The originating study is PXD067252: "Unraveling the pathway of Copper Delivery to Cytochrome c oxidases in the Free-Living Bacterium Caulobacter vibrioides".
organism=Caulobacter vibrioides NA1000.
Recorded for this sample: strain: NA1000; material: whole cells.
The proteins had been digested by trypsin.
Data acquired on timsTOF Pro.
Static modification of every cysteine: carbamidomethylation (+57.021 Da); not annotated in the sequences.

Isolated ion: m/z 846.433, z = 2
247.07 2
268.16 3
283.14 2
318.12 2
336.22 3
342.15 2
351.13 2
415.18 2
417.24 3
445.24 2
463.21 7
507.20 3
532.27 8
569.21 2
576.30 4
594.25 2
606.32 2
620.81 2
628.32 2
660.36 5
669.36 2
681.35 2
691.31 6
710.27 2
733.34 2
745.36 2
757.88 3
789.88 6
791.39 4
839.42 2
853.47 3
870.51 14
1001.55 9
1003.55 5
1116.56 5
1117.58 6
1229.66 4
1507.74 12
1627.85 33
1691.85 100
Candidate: IAMM[+15.9949]LDMPLKDIER (likely, 65%); IAM[+15.9949]MLDMPLKDIER (unlikely, 35%)
Source protein: DNA-directed RNA polymerase subunit beta' (rpoC, Q9AAU1); Residues: 125-138; Neutral mass: 1690.851 Da
Peak assignments for the leading candidate: y3 417.24 | b4 463.21 | int. MM[+15.9949]LD 507.20 | y4 532.27 | b5 576.30 | y10-H2O 2+ 606.32 | y5 660.36 | b6 691.31 | y12-H2O 2+ 745.36 | y13-CH4SO 2+ 757.88 | y13 2+ 789.88 | y7-NH3 853.47 | y7 870.51 | y8 1001.55 | y9 1116.56 | y10 1229.66 | y12 1507.74 | precursor 1691.85